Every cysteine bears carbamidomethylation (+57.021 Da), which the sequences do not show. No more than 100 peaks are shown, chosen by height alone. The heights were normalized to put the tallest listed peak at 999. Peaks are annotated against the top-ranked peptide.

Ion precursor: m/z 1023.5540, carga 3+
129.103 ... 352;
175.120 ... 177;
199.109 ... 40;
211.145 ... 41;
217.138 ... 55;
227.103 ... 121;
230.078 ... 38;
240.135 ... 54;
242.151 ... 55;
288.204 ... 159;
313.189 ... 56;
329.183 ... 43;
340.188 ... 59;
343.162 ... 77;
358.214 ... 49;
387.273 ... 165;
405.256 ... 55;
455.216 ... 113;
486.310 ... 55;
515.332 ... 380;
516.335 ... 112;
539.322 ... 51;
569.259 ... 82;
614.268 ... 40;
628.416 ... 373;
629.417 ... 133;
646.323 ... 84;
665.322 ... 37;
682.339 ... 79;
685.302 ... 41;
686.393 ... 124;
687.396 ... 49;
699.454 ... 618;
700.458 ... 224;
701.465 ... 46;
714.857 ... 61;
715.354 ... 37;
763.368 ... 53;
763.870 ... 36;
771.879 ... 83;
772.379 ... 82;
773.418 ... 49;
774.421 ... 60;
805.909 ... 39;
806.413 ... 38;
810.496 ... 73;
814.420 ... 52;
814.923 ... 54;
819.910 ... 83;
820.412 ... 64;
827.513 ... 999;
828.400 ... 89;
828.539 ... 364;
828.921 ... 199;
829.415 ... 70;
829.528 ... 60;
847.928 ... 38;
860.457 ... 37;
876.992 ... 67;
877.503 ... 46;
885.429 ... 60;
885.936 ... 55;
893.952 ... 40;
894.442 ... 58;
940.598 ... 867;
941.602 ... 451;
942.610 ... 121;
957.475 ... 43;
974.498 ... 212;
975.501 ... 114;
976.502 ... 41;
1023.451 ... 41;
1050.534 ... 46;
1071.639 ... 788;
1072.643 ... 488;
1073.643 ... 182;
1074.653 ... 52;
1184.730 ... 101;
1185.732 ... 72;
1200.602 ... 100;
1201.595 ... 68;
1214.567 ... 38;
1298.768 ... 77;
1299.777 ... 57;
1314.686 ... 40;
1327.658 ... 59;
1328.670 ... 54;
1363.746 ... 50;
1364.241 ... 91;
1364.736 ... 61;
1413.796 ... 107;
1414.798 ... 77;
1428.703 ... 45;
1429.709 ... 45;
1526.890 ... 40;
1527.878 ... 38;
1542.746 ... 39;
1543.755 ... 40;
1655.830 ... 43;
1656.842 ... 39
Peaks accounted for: 175.120 y1, 288.204 y2, 387.273 y3, 515.332 y4, 628.416 y5, 699.454 y6, 827.513 y7, 940.598 y8, 1071.639 y9, 1184.730 y10, 1298.768 y11, 1413.796 y12, 1526.890 y13, 876.992 y15++, 199.109 PE-CO internal, 211.145 PL internal, 227.103 PE internal, 230.078 DN internal, 242.151 IQ internal, 313.189 IQA internal, 340.188 PEL internal, 343.162 LDN internal, 358.214 PLF internal, 455.216 PELD internal, 569.259 PELDN internal, 646.323 PLFSSN internal, 682.339 PELDNL internal, 516.335 y4 isotope, 629.417 y5 isotope, 700.458 y6 isotope, 701.465 y6 2nd isotope, 941.602 y8 isotope, 942.610 y8 2nd isotope, 1072.643 y9 isotope, 1073.643 y9 2nd isotope, 1074.653 y9 3rd isotope, 1185.732 y10 isotope, 1299.777 y11 isotope, 1414.798 y12 isotope
Best hit: [+43.0058]-VRSERPLFSSNPELDNLMIQAIQVLR
Assignment confidence: 99%
Elemental formula: C133H222N40O41S; Calculated monoisotopic mass: 3067.6237 Da; Protein match: Homeobox protein Meis3 (MEIS3, Q99687); Residues: 116-141; Measured neutral mass: 3067.640 Da; Residues whose order the peaks leave open: V1-N11, P12-E13

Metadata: Organism of origin: Homo sapiens. Spectra were acquired by HCD fragmentation.